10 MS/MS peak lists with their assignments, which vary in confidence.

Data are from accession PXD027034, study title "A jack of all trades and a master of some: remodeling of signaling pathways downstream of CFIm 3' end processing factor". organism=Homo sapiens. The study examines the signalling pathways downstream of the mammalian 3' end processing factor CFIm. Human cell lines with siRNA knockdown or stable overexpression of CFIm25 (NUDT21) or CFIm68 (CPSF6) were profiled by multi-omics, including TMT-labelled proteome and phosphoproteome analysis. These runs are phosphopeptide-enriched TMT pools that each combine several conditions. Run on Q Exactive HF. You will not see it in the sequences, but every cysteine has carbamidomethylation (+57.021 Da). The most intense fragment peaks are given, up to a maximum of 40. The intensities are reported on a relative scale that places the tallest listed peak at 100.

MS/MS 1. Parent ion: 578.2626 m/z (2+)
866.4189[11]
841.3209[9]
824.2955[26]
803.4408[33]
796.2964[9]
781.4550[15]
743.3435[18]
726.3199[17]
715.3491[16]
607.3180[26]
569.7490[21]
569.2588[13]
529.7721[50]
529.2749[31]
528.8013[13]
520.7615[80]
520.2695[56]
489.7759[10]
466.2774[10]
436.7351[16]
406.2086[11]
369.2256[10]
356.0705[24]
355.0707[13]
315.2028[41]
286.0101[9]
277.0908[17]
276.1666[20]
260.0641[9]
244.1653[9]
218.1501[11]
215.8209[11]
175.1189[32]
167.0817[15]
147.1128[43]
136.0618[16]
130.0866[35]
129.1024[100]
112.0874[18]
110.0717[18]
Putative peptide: no confident match

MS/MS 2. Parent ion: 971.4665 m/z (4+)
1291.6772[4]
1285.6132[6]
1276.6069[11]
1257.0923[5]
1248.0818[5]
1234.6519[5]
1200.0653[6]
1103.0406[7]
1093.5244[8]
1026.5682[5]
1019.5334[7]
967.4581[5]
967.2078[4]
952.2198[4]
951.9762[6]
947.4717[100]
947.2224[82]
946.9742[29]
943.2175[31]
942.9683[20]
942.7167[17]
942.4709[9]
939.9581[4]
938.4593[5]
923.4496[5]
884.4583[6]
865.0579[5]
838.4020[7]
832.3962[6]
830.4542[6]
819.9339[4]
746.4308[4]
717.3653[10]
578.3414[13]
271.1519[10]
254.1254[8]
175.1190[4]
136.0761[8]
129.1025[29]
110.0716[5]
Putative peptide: unidentified

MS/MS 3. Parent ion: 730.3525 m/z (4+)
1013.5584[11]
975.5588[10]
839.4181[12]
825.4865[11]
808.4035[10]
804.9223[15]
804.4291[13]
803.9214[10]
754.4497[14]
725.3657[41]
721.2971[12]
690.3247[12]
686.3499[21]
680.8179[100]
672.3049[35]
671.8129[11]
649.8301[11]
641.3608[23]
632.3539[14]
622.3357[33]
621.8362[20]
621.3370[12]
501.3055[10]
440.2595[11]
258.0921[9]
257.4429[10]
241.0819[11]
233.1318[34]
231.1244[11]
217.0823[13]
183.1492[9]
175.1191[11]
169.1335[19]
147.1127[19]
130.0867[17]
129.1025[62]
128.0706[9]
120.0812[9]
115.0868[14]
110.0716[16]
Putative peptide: none found

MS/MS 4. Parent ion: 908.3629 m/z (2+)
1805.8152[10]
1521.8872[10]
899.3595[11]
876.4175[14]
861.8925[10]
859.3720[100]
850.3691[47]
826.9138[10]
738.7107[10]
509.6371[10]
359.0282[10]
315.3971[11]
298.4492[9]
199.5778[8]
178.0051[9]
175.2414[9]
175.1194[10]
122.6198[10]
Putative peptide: no confident match

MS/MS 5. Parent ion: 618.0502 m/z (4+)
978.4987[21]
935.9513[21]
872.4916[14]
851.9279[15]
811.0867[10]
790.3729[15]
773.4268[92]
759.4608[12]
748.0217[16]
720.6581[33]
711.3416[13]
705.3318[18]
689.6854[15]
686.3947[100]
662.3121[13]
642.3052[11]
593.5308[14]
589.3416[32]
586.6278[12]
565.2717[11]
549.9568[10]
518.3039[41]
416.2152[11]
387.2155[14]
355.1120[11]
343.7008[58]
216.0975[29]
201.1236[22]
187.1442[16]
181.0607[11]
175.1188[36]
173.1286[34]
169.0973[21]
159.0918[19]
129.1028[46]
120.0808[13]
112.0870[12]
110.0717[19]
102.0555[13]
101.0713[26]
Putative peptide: none found

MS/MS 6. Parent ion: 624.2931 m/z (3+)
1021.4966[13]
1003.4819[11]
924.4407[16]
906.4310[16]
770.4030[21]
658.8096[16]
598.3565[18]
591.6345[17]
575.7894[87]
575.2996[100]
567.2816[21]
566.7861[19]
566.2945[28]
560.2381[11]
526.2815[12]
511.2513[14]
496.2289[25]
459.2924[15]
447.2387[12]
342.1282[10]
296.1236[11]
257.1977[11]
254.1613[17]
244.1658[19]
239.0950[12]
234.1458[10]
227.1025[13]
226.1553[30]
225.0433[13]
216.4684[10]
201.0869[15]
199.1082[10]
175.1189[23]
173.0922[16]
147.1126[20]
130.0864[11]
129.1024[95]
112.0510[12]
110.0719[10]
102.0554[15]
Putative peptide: none found

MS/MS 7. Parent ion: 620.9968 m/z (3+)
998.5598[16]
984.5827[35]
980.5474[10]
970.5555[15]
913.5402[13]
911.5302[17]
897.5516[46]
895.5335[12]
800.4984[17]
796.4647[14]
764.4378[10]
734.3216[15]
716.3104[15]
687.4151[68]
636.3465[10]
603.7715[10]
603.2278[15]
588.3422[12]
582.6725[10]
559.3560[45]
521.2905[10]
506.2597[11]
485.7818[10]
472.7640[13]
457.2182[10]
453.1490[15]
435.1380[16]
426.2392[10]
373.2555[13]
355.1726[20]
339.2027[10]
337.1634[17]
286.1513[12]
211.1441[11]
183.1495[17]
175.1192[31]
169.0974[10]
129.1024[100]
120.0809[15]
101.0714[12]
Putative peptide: no confident match

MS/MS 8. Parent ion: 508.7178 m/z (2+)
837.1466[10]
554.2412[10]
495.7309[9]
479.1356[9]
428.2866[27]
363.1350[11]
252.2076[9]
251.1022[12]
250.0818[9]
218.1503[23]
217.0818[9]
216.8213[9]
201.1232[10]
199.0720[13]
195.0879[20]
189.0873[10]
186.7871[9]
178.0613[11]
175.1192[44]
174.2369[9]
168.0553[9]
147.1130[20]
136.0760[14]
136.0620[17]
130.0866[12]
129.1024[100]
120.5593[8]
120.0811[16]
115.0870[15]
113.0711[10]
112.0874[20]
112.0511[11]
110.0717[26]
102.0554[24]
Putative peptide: none found

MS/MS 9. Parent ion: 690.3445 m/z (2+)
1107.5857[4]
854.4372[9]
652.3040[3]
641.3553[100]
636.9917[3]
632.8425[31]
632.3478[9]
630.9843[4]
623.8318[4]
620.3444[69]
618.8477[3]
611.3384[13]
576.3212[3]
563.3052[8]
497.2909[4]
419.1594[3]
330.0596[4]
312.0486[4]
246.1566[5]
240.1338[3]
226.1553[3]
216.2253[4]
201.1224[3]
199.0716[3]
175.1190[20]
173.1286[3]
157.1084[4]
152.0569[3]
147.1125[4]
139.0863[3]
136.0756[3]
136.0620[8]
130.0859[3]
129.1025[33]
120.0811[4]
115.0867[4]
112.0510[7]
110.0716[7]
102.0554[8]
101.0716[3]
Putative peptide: no confident match

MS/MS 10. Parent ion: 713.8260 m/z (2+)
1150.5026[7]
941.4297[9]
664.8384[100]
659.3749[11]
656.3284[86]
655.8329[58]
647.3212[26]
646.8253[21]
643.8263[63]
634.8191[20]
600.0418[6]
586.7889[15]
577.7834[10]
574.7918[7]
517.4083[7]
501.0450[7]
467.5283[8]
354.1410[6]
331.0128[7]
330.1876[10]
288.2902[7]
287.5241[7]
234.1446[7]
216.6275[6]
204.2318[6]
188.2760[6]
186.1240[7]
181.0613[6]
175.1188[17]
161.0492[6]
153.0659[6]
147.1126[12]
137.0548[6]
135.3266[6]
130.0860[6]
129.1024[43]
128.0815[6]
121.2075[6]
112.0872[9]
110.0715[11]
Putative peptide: no confident match